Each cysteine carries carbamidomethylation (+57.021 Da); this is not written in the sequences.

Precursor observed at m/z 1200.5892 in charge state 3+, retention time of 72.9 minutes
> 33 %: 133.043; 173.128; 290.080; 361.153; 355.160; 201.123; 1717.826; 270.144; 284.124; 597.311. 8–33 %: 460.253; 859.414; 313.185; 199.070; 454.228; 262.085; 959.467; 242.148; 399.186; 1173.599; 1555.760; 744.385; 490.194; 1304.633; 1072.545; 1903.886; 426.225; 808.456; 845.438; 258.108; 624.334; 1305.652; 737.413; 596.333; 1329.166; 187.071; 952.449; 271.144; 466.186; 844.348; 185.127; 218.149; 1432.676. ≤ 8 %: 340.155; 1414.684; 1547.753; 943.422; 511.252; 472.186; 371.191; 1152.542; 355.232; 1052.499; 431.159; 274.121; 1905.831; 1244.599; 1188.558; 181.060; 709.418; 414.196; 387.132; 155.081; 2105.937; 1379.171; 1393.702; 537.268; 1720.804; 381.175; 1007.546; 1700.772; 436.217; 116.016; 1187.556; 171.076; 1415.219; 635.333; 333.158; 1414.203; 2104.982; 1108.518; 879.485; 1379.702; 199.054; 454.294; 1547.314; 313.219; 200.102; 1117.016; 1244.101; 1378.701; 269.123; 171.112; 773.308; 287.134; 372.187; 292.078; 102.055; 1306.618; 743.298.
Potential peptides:
1. SLCEPGEAVGLLAAQSIGEPSTQMTLNTFHFAGR[Label:13C(6)15N(4)] (prob. 99%)
Modified residues: a heavy SILAC label on R34
Error: +0.9 ppm
Intensity explained: 73%
Backbone bonds with an ion: 23 of 33
Source protein: DNA-directed RNA polymerase I subunit RPA1 (POLR1A, O95602)
Location: 1203-1236
Protein's organism: Homo sapiens
Measured neutral mass: 3598.746 Da
Peak identities:
102.055  immonium E
133.043  immonium C(cam)
155.081  internal-PG
171.112  internal-AV
173.128  a2
185.127  y1
187.071  internal-GE
200.102  internal-AQ
201.123  b2
242.148  y2
258.108  internal-GEA
262.085  internal-CE-CO
269.123  internal-AQS-H2O
274.121  internal-LC
284.124  internal-EPG
287.134  internal-AQS
290.080  internal-CE
313.185  y3
333.158  a3
355.160  internal-PGEA
355.232  internal-GLLA
361.153  b3
387.132  internal-CEP
414.196  internal-PSTQ
454.228  internal-PGEAV
460.253  y4
472.186  b4-H2O
490.194  b4
511.252  internal-PGEAVG
597.311  y5
744.385  y6
773.308  b7
844.348  b8
845.438  y7
859.414  y15^2
943.422  b9
952.449  y17^2
959.467  y8
1052.499  y19^2
1072.545  y9
1173.599  y10
1187.556  y22^2
1244.101  y23^2
1244.599  y23^2 13C
1304.633  y11
1329.166  y25^2
1378.701  y26^2
1414.203  y27^2
1414.684  y12-H2O
1432.676  y12
1555.760  y30^2
1717.826  y15
1903.886  y17

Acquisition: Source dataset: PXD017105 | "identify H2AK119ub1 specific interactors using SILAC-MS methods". The origin of the sample is Homo sapiens. Protease used: trypsin. Mass spectrometer: Q Exactive. Fragmentation method: HCD.